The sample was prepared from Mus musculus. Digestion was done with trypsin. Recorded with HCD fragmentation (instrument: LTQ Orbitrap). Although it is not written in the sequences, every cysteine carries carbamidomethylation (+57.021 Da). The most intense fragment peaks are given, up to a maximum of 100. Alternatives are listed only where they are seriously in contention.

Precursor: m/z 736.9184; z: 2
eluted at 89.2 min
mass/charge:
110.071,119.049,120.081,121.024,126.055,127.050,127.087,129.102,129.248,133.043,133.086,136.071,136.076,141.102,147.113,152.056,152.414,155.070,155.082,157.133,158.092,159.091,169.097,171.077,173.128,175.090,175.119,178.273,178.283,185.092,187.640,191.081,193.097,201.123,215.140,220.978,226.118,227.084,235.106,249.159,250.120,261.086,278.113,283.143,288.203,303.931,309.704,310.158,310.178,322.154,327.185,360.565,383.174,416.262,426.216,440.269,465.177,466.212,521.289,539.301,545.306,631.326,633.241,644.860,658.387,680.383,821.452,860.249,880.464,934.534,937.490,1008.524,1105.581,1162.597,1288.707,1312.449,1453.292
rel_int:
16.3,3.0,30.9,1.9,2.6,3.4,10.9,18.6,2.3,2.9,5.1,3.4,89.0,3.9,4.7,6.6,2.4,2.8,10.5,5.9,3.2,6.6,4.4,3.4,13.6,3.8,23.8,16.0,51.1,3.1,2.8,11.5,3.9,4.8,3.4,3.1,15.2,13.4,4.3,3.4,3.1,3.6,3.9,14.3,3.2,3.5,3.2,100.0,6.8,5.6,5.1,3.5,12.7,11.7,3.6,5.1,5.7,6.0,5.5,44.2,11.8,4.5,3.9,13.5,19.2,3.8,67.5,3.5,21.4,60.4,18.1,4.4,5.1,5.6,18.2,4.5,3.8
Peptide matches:
1. LAK(bio)LYLEQLR: good, 90%
Formula: C68H113N17O17S
Precursor error: +0.1 ppm
Intensity explained: 41%
Cleavages seen: 9 of 9
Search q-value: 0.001
Measured neutral mass: 1471.822 Da
Residues whose order the peaks leave open: none
Assignments:
175.12: y1
288.20: y2
416.26: y3
545.31: y4
658.39: y5
821.45: y6
934.53: y7
1288.71: y8
644.86: y8(2+)
680.38: y9(2+)
539.30: b3
158.09: y1-17
521.29: b3-18
157.13: a2
426.22: internal-AK(bio)
631.33: internal-K(bio)LY
136.08: imm. Y